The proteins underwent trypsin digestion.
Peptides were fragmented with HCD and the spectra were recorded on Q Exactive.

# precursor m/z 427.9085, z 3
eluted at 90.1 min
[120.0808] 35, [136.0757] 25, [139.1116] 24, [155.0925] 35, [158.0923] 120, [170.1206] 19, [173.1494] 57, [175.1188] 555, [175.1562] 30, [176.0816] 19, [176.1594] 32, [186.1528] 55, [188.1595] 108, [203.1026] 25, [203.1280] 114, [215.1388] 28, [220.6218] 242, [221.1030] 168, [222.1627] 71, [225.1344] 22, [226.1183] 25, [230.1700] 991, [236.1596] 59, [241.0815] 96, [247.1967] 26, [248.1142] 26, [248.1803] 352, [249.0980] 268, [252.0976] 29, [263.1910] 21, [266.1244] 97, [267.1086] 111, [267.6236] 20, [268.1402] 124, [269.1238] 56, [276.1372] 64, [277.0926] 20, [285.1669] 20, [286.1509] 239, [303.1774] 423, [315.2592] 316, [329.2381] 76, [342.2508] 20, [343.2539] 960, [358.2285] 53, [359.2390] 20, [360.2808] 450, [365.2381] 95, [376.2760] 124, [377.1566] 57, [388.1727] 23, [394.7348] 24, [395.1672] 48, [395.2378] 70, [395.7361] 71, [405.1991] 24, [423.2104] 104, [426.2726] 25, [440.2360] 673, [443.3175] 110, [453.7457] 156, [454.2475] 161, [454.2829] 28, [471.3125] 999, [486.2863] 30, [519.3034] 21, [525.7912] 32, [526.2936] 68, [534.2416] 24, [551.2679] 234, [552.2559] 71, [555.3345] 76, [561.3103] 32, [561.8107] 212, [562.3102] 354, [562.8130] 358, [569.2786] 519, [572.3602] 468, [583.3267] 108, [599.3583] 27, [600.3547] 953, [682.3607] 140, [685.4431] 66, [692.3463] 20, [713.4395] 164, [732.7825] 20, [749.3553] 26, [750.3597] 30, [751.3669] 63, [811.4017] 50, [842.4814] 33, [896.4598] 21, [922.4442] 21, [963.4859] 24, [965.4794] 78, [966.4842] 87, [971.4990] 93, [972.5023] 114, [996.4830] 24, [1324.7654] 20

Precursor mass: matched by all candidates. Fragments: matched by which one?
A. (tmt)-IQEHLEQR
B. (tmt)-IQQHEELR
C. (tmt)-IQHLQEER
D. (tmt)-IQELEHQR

(tmt)-IQELEHQR, option D. Matching b and y ions: 7 for A, 4 for B, 4 for C and 12 for D.

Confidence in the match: 99%
Labelled peaks: b(2) = 471.3125, tag ion = 230.1700, b(1) = 343.2539, b(3) = 600.3547, y(3) = 440.2360, y(1) = 175.1188, y(4) = 569.2786, a(3) = 572.3602, y(2) = 303.1774, a(1) = 315.2592, int(EH-H2O) = 249.0980, y(3)²⁺ = 220.6218, y(2)-NH3 = 286.1509, y(4)-H2O = 551.2679, b(4) = 713.4395, y(5) = 682.3607, y(1)-NH3 = 158.0923, int(EH) = 267.1086, a(2) = 443.3175, b(3)-NH3 = 583.3267, y(3)-NH3 = 423.2104, int(HQ) = 266.1244, y(4)-NH3 = 552.2559, a(4) = 685.4431, y(4)-H2O²⁺ = 276.1372, int(EHQ-H2O) = 377.1566, y(6) = 811.4017, int(EHQ) = 395.1672, b(5) = 842.4814, b(2)-NH3 = 454.2829, y(7)-NH3 = 922.4442, y(2)-H2O = 285.1669